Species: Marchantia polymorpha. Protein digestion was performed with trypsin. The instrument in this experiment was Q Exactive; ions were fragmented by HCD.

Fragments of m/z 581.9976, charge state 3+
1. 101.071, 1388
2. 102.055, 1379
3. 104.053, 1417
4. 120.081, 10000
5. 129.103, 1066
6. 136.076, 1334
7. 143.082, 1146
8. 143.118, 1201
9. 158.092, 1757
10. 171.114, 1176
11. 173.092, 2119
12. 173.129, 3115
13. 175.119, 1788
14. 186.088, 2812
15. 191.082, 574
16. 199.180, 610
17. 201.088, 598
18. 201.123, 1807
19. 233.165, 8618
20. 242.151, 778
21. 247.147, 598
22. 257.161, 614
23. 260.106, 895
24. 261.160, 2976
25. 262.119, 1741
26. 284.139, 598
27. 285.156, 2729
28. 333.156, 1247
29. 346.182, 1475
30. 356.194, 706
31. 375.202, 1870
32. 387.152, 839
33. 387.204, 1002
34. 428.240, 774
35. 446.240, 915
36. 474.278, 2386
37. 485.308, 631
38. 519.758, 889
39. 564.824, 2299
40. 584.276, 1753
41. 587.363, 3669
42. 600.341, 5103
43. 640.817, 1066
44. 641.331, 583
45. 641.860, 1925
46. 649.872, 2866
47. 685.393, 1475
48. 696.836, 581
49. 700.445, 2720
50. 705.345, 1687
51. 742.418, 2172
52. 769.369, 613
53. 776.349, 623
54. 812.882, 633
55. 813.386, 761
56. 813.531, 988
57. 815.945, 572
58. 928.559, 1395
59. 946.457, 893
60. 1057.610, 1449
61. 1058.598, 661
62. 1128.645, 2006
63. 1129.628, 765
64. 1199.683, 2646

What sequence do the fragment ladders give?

The neutral mass of the precursor (m/z 581.9976, 3+) is 1742.971 Da.

With water plus a proton (19.018) as the starting point, the y ladder from the C-terminus reads:
y1 175.119: +156.101 = R
y3 346.182: +171.063 = a gap consistent with G + N
y4 474.278: +128.096 = K
y5 587.363: +113.085 = L/I
y6 700.445: +113.082 = L/I
y7 813.531: +113.086 = L/I
y8 928.559: +115.028 = D
y9 1057.610: +129.051 = E
y10 1128.645: +71.035 = A
y11 1199.683: +71.038 = A
From the final y ion to the whole peptide (MH+): 544.30 = a gap that this step does not resolve

b-ion series, N-terminus onward, starting at 1.007 (a proton):
b2 261.160: +260.153 = a gap consistent with F + L/I
b3 375.202: +114.042 = N
b4 446.240: +71.038 = A

Given the precursor mass, the b ion at 446.240 and the y ion at 1199.683 break bonds that are 99.06 apart: V

The steps fix [260.153 Da]NAVAAEDLLLK[171.063 Da]R, where a mass stands for residues that they leave open. L = Leu or Ile.

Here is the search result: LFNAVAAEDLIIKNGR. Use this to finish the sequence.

260.153: LF, 260.152 by calculation
171.063: NG, 171.064 by calculation
Its calculated mass is 1742.968 Da, and the precursor gives 1742.971.

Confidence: 99%
Ions assigned: 102.055: E immonium, 120.081: F immonium, 143.082: internal AA, 143.118: internal AV-CO, 158.092: y1-NH3, 171.114: internal AV, 173.092: internal AE-CO, 175.119: y1, 186.088: internal NA, 201.088: internal AE, 233.165: a2, 242.151: internal AVA, 261.160: b2, 262.119: internal FN, 285.156: internal NAV, 333.156: internal FNA, 346.182: y3, 356.194: internal NAVA, 375.202: b3, 387.152: internal AAED, 446.240: b4, 474.278: y4, 564.824: y10++, 587.363: y5, 600.341: y11++, 649.872: y12++, 685.393: y13++, 700.445: y6, 742.418: y14++, 813.531: y7, 815.945: y15++, 928.559: y8, 1057.610: y9, 1128.645: y10, 1199.683: y11